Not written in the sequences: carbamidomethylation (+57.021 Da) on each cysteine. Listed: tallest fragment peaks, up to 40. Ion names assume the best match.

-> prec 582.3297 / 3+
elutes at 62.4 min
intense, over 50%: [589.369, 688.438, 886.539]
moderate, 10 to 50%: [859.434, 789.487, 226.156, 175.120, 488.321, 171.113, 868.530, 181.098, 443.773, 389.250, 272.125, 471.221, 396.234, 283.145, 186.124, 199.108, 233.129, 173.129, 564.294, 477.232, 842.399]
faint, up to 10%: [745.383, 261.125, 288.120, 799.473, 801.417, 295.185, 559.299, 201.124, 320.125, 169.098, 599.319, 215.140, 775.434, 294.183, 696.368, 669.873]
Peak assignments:
171.113	int PT-CO
173.129	int TV-CO
175.120	y1
181.098	int PT-H2O
186.124	y3-H2O++
199.108	int PT
201.124	int TV
215.140	int TL
226.156	int PK
233.129	a2
261.125	b2
295.185	y5++
389.250	y3
443.773	y8++
471.221	int PGTTN
488.321	y4
589.369	y5
669.873	y13-H2O++
688.438	y6
745.383	b7
789.487	y7
859.434	b8
868.530	y8-H2O
886.539	y8
Sequences that fit:
- YPKPGTTNPTVTVTLR (90%)
Modified residues: none
Elemental formula: C78H129N21O24
Mass error: +8.8 ppm
Matched intensity: 79%
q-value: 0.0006
Stretches of unproven order: Y1-P2, K3-T7, T14-L15

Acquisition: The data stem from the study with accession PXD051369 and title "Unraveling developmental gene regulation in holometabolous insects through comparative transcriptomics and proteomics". Biological source: Bombyx mori. Cryo-milled whole animals lysed in LDS/DTT, short NuPAGE gel run, in-gel trypsin digestion, C18 StageTips; 50 cm C18 nanoLC, Orbitrap Exploris 480, positive mode, top-20 DDA; MaxQuant LFQ. Sample details: material: whole animal; time: pupa, day 3 post-pupation; stage: pupa. The digesting enzyme was trypsin. Run on Orbitrap Exploris 480, fragmented with HCD.